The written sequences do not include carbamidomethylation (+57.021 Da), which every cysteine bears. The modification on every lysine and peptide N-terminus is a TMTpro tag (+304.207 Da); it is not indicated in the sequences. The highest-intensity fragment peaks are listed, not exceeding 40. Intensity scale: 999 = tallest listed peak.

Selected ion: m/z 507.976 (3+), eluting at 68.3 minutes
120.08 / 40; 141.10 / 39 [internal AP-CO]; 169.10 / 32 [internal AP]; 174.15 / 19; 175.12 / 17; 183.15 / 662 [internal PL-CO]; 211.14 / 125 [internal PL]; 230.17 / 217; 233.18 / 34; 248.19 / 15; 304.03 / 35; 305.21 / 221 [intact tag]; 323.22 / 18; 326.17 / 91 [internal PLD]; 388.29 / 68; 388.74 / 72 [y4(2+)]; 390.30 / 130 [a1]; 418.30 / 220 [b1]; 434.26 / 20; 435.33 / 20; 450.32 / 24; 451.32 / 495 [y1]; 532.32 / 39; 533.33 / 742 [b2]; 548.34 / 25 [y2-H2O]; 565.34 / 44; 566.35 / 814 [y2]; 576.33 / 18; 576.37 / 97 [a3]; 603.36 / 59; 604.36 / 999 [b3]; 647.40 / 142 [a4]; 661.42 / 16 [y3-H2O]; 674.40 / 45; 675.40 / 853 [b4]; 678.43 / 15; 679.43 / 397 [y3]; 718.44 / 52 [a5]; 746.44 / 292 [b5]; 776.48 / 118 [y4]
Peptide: IDAAAPLDK (prob. 99%)
Mods: only the fixed ones | Calculated mass: 1520.9059 Da | Matched intensity: 90%

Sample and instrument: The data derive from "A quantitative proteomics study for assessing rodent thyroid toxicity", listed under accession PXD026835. The sample was taken from Rattus norvegicus. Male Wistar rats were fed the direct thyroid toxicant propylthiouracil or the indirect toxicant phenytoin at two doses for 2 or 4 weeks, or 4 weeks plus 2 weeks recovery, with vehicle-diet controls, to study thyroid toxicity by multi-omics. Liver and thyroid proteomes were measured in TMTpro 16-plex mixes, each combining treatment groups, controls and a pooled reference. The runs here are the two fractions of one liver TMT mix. Recorded for this sample: strain: Wistar (RjHan:WI), male; material: liver; fraction: 2. enzyme=trypsin. Run on Q Exactive HF, fragmented with HCD.